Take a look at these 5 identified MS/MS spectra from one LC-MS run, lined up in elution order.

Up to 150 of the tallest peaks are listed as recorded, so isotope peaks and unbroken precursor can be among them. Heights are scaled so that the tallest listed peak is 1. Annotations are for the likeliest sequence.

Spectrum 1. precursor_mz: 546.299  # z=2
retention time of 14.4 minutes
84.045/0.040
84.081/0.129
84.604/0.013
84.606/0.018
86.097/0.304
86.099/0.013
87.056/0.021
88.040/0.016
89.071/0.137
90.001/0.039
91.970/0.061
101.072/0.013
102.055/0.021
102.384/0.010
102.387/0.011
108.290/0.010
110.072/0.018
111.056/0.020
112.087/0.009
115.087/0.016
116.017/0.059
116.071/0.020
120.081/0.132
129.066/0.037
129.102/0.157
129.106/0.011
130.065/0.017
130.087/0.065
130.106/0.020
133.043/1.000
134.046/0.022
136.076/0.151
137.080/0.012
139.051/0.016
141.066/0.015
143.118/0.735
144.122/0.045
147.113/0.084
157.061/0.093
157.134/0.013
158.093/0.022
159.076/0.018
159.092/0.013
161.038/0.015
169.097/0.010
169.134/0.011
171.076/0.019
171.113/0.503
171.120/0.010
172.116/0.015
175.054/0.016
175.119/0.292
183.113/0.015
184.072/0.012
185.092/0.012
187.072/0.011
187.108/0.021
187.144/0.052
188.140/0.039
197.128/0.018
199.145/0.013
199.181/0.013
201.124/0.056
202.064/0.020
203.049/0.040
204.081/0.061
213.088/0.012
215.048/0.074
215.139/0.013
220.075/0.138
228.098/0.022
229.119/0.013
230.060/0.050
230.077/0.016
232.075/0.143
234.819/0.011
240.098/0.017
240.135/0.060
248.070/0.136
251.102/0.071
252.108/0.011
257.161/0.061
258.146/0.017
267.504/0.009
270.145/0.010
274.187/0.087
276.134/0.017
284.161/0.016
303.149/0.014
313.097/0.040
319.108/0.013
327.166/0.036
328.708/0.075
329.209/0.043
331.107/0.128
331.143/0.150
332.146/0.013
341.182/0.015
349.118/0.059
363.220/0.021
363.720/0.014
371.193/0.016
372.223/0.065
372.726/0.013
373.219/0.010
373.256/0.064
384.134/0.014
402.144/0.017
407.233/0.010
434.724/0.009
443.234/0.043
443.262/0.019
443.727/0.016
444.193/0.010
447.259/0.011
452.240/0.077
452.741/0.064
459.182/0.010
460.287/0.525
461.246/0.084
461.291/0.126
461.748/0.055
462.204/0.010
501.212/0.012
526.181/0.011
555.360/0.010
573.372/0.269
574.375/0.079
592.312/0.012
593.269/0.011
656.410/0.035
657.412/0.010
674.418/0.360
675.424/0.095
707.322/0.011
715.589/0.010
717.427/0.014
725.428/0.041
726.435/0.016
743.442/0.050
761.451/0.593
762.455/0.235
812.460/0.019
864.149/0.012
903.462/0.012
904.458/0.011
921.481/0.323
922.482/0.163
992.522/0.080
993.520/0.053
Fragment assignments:
175.12,y1
274.19,y2
373.26,y3
460.29,y4
573.37,y5
674.42,y6
761.45,y7
921.48,y8
461.25,y8(2+)
992.52,y9
171.11,b2
331.14,b3
158.09,y1-NH3
257.16,y2-NH3
443.26,y4-NH3
555.36,y5-H2O
656.41,y6-H2O
328.71,y6-H2O(2+)
743.44,y7-H2O
372.22,y7-H2O(2+)
452.24,y8-H2O(2+)
501.21,b5-H2O
143.12,a2
303.15,a3
169.10,internal-SV-H2O
183.11,internal-IS-H2O
187.11,internal-SV
187.14,internal-TI-CO
197.13,internal-TI-H2O
199.15,internal-VV
201.12,internal-IS
204.08,internal-AC(+57.02)-CO
215.14,internal-TI
220.08,internal-C(+57.02)S-CO
230.06,internal-C(+57.02)S-H2O
232.08,internal-AC(+57.02)
248.07,internal-C(+57.02)S
319.11,internal-AC(+57.02)S
331.11,internal-C(+57.02)ST-H2O
349.12,internal-C(+57.02)ST
462.20,internal-C(+57.02)STI
86.10,Imm-L/I
112.09,Imm-R-NH3
133.04,Imm-C(cam)
134.05,Imm-C(cam) 13C
144.12,a2 13C
172.12,b2 13C
329.21,y6-H2O(2+) 13C
332.15,b3 13C
372.73,y7-H2O(2+) 13C
452.74,y8-H2O(2+) 13C
461.29,y4 13C
461.75,y8(2+) 13C
574.38,y5 13C
657.41,y6-H2O 13C
675.42,y6 13C
762.46,y7 13C
922.48,y8 13C
993.52,y9 13C
Peptide candidates:
#1 VAC(+57.02)STISVVR (confidence 99%)
Monoisotopic mass: 1090.5805 Da | Intensity explained: 75% | Neutral mass: 1090.583 Da

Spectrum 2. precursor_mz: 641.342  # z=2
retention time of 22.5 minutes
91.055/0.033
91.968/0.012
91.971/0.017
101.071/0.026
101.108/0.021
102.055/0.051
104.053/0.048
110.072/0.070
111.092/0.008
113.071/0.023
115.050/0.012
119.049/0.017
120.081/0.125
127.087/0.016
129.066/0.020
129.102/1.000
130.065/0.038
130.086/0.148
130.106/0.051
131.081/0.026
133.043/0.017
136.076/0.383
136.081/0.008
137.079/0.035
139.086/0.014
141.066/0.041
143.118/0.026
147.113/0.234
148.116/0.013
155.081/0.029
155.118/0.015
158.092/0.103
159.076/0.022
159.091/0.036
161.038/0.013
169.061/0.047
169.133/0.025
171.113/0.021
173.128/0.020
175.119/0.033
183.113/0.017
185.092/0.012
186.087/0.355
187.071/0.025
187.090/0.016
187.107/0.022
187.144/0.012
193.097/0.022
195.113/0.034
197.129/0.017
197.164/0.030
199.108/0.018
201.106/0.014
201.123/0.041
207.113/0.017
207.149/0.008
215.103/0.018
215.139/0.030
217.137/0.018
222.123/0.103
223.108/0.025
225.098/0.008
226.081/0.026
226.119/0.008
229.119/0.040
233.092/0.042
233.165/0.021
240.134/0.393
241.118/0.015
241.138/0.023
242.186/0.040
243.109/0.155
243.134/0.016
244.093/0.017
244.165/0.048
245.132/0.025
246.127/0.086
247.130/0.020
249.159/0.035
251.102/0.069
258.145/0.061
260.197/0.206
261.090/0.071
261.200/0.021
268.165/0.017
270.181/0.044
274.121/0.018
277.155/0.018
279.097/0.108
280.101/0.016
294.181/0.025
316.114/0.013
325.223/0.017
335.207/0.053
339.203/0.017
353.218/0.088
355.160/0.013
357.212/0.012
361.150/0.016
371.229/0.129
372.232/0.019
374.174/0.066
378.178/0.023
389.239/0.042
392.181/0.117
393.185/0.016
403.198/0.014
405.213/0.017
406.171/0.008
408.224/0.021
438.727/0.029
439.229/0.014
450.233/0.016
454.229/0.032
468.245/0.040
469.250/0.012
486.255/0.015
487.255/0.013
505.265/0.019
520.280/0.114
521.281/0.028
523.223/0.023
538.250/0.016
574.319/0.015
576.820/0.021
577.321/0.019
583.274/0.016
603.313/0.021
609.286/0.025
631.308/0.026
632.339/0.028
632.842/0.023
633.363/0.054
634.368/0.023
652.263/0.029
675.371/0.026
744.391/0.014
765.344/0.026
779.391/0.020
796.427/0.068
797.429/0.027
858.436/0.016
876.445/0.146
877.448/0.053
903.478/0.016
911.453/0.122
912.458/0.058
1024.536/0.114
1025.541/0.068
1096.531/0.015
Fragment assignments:
147.11,y1
260.20,y2
389.24,y3
520.28,y4
633.36,y5
796.43,y6
911.45,y7
1024.54,y8
576.82,y9(2+)
258.15,b2
371.23,b3
486.26,b4
129.10,y1-H2O
130.09,y1-NH3
242.19,y2-H2O
240.13,b2-H2O
241.12,b2-NH3
353.22,b3-H2O
468.25,b4-H2O
631.31,b5-H2O
744.39,b6-H2O
102.06,a1
632.34,p-H2O(2+)
357.21,internal-KLD
374.17,internal-IME
392.18,internal-LDY
487.26,internal-IMEL
505.27,internal-LDYI
523.22,internal-DYIM
101.11,Imm-K
104.05,Imm-M
136.08,Imm-Y
130.11,y1-H2O 13C
137.08,Imm-Y 13C
148.12,y1 13C
241.14,b2-H2O 13C
261.20,y2 13C
372.23,b3 13C
393.19,internal-LDY 13C
469.25,b4-H2O 13C
521.28,y4 13C
577.32,y9(2+) 13C
632.84,p-H2O(2+) 13C
634.37,y5 13C
797.43,y6 13C
912.46,y7 13C
1025.54,y8 13C
Peptide candidates:
#1 EKLDYIMELK (confidence 99%)
Monoisotopic mass: 1280.6686 Da | Intensity explained: 55% | Neutral mass: 1280.669 Da

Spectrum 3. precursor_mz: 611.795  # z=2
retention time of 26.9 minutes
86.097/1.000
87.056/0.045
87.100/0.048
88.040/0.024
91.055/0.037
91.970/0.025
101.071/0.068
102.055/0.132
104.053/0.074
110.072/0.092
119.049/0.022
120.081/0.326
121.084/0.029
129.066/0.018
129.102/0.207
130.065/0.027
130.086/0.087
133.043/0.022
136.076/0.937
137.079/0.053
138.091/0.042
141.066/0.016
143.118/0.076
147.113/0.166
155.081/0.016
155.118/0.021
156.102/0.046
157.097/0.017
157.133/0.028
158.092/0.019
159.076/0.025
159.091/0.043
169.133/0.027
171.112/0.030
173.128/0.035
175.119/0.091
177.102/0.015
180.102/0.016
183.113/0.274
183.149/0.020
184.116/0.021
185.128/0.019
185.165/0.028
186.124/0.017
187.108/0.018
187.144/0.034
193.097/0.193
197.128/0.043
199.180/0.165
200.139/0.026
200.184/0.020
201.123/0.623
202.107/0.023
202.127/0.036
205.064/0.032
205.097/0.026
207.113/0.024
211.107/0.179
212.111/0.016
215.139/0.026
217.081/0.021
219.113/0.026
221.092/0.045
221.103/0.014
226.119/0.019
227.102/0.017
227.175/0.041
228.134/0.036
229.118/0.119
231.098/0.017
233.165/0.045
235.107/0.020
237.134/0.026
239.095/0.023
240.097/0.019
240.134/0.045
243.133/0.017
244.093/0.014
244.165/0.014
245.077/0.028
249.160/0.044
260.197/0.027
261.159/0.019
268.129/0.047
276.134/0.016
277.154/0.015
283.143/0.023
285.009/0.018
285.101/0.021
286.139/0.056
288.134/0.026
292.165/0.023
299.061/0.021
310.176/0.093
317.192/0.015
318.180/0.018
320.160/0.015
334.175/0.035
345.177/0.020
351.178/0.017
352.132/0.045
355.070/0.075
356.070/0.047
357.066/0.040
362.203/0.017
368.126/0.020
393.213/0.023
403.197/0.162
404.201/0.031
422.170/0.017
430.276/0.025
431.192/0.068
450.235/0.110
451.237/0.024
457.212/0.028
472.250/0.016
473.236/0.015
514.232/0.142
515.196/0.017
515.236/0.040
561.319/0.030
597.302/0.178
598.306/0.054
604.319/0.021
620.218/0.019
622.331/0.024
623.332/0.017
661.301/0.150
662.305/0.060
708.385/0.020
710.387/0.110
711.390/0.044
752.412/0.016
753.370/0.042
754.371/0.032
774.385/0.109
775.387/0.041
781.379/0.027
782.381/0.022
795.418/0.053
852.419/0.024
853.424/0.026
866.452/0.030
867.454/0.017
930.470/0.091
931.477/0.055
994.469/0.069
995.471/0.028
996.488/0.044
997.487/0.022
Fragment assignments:
147.11,y1
310.18,y2
457.21,y3
514.23,y4
661.30,y5
774.39,y6
994.47,y8
229.12,b2
286.14,b3
129.10,y1-H2O
130.09,y1-NH3
292.17,y2-H2O
393.21,y3-CH4SO
450.24,y4-CH4SO
597.30,y5-CH4SO
710.39,y6-CH4SO
930.47,y8-CH4SO
211.11,b2-H2O
268.13,b3-H2O
431.19,b4-H2O
102.06,a1
201.12,a2
157.10,internal-VG
177.10,internal-FG-CO
193.10,internal-GY-CO
205.06,internal-GM(+15.99)
205.10,internal-FG
221.09,internal-GY
233.17,internal-LF-CO
249.16,internal-YL-CO
261.16,internal-LF
277.15,internal-YL
318.18,internal-LFG
320.16,internal-VGY
334.18,internal-GYL
352.13,internal-FGM(+15.99)
368.13,internal-GM(+15.99)Y
515.20,internal-FGM(+15.99)Y
86.10,Imm-L/I
104.05,Imm-M
120.08,Imm-F
136.08,Imm-Y
87.10,Imm-L/I 13C
121.08,Imm-F 13C
137.08,Imm-Y 13C
202.13,a2 13C
212.11,b2-H2O 13C
451.24,y4-CH4SO 13C
515.24,y4 13C
598.31,y5-CH4SO 13C
662.31,y5 13C
711.39,y6-CH4SO 13C
775.39,y6 13C
931.48,y8-CH4SO 13C
995.47,y8 13C
Peptide candidates:
#1 EVGYLFGM(+15.99)YK (confidence 99%)
Monoisotopic mass: 1221.5740 Da | Intensity explained: 66% | Neutral mass: 1221.575 Da
Looks chimeric with: VHNLSAMLIASGFQQSK/3 at m/z 610.99, with b2 237.13, b3 351.18, y3 362.20, b6 622.33, b7 753.37, y7 781.38, y8 852.42, b8 866.45

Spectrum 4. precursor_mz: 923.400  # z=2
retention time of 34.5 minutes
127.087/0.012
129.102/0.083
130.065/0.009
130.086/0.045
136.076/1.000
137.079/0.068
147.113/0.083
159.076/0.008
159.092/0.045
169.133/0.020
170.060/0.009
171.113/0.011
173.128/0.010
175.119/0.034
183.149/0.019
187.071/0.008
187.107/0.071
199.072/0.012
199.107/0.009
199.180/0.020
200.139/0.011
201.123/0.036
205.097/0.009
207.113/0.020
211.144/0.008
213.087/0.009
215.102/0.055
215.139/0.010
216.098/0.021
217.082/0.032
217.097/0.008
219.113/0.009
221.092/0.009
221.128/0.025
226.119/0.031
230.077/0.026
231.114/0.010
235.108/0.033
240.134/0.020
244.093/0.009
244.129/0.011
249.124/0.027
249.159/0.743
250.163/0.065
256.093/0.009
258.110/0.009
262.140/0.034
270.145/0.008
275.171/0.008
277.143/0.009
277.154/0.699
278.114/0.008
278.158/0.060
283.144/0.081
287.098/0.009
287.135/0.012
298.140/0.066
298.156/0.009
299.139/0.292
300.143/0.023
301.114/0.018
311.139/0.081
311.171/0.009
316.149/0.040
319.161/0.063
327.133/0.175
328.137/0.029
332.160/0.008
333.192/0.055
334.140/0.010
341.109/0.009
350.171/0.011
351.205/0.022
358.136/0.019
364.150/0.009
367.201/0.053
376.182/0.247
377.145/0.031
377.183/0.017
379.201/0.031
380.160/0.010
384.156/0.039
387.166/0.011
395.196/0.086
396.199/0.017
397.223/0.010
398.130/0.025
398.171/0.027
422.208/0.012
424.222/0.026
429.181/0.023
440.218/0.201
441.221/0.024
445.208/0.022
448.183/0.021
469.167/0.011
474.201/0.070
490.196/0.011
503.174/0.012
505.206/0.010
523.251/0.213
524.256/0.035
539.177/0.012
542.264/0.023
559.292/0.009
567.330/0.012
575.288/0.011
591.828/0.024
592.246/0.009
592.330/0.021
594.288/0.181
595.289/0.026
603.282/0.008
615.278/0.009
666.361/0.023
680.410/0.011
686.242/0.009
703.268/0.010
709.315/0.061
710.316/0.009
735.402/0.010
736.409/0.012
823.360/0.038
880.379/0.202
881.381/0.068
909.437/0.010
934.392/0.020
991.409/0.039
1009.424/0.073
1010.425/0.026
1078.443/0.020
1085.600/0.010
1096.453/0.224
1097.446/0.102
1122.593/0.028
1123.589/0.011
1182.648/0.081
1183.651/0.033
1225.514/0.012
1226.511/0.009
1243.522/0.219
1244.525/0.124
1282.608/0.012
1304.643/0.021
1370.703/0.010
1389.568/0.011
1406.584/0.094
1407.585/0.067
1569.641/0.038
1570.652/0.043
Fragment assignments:
147.11,y1
262.14,y2
319.16,y3
376.18,y4
523.25,y5
594.29,y6
709.32,y7
823.36,y8
880.38,y9
1009.42,y10
1096.45,y11
1243.52,y12
1406.58,y13
1569.64,y14
277.15,b2
440.22,b3
603.28,b4
129.10,y1-H2O
130.09,y1-NH3
244.13,y2-H2O
991.41,y10-H2O
1078.44,y11-H2O
1225.51,y12-H2O
1389.57,y13-NH3
422.21,b3-H2O
249.16,a2
575.29,a4
159.08,internal-EG-CO
187.07,internal-EG
199.07,internal-SE-H2O
205.10,internal-FG
207.11,internal-FS-CO
217.08,internal-SE
217.10,internal-FS-H2O
219.11,internal-AF
230.08,internal-ND
235.11,internal-FS
283.14,internal-YF-CO
287.10,internal-GND
299.14,internal-YY-CO
301.11,internal-EGN
311.14,internal-YF
327.13,internal-YY
334.14,internal-DAF
358.14,internal-GNDA
364.15,internal-FSE
377.15,internal-FGGD
380.16,internal-YFS-H2O
398.17,internal-YFS
448.18,internal-NDAF
474.20,internal-YYF
136.08,Imm-Y
137.08,Imm-Y 13C
250.16,a2 13C
278.16,b2 13C
300.14,internal-YY-CO 13C
328.14,internal-YY 13C
377.18,y4 13C
441.22,b3 13C
524.26,y5 13C
595.29,y6 13C
710.32,y7 13C
881.38,y9 13C
1010.43,y10 13C
1226.51,y12-H2O 13C
1244.53,y12 13C
1407.59,y13 13C
1570.65,y14 13C
Peptide candidates:
#1 YLYYFSEGNDAFGGDK (confidence 99%)
Monoisotopic mass: 1844.7893 Da | Intensity explained: 78% | Neutral mass: 1844.785 Da

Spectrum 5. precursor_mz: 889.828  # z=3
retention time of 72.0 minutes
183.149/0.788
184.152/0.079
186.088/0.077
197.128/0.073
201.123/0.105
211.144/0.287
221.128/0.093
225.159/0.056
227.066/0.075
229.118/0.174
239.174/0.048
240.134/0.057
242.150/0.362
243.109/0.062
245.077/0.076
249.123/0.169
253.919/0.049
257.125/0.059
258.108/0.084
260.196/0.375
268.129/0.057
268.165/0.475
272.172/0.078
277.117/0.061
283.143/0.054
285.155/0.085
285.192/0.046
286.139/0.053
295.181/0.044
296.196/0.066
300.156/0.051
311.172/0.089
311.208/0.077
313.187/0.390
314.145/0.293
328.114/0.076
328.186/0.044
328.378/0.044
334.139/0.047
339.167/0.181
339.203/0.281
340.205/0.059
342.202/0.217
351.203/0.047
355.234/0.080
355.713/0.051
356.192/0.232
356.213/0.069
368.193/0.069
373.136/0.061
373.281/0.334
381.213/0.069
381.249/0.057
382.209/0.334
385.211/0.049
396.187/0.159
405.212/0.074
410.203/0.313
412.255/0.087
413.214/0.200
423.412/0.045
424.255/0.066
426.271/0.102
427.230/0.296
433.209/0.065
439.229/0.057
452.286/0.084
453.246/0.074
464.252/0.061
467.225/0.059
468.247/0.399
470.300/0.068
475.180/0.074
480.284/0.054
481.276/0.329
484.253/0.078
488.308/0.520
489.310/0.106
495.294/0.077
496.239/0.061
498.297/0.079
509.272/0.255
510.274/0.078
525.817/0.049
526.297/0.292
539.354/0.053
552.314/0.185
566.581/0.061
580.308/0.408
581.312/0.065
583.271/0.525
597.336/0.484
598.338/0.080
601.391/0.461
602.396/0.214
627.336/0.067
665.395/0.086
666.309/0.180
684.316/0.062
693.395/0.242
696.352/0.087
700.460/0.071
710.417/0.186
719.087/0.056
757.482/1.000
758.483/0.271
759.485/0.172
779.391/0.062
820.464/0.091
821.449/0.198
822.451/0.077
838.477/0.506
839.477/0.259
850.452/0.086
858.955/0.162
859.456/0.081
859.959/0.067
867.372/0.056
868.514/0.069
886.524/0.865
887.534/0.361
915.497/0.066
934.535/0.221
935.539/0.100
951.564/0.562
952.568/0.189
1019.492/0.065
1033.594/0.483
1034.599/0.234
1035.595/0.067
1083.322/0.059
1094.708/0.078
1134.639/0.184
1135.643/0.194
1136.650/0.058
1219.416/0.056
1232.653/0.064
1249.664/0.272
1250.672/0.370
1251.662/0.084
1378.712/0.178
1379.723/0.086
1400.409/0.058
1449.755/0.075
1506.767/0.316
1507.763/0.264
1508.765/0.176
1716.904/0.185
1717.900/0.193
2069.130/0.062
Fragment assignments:
260.20,y2
373.28,y3
488.31,y4
601.39,y5
700.46,y6
757.48,y7
886.52,y8
1033.59,y9
1134.64,y10
1249.66,y11
1378.71,y12
1449.76,y13
1506.77,y14
1716.90,y16
858.96,y16(2+)
915.50,y17(2+)
242.15,b3
356.19,b4
427.23,b5
526.30,b6
597.34,b7
710.42,b8
838.48,b9
951.56,b10
470.30,y4-H2O
868.51,y8-H2O
339.17,b4-NH3
410.20,b5-NH3
509.27,b6-NH3
580.31,b7-NH3
693.40,b8-NH3
820.46,b9-H2O
821.45,b9-NH3
934.54,b10-NH3
183.15,internal-LP-CO
186.09,internal-AN
201.12,internal-ID-CO
211.14,internal-LP
221.13,internal-TF-CO
227.07,internal-ED-H2O
229.12,internal-ID
243.11,internal-GAN
245.08,internal-ED
249.12,internal-TF
257.13,internal-ANA
258.11,internal-GAE
268.13,internal-EGV-H2O
268.17,internal-PIG
277.12,internal-FE
285.16,internal-NAV
286.14,internal-EGV
313.19,internal-ALQ
314.15,internal-GANA
328.19,internal-VID
334.14,internal-FEG
339.20,internal-QLP
342.20,internal-IDL
355.23,internal-LQL
373.14,internal-GAED
381.25,internal-LPIG
385.21,internal-GVID
412.26,internal-VALQ
426.27,internal-ALQL
433.21,internal-FEGV
452.29,internal-LQLP
468.25,internal-PIGAE
583.27,internal-PIGAED
184.15,internal-LP-CO 13C
340.21,internal-QLP 13C
489.31,y4 13C
510.27,b6-NH3 13C
581.31,b7-NH3 13C
598.34,b7 13C
602.40,y5 13C
758.48,y7 13C
759.49,y7 13C2
822.45,b9-NH3 13C
839.48,b9 13C
859.46,y16(2+) 13C
859.96,y16(2+) 13C2
887.53,y8 13C
935.54,b10-NH3 13C
952.57,b10 13C
1034.60,y9 13C
1035.60,y9 13C2
1135.64,y10 13C
1136.65,y10 13C2
1250.67,y11 13C
1379.72,y12 13C
1507.76,y14 13C
1508.77,y14 13C2
1717.90,y16 13C
Peptide candidates:
#1 LGANAVALQLPIGAEDTFEGVIDLLK (confidence 99%)
Monoisotopic mass: 2666.4531 Da | Intensity explained: 81% | Neutral mass: 2666.462 Da

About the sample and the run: The digestion used trypsin. Instrument = Q Exactive; fragmentation = HCD.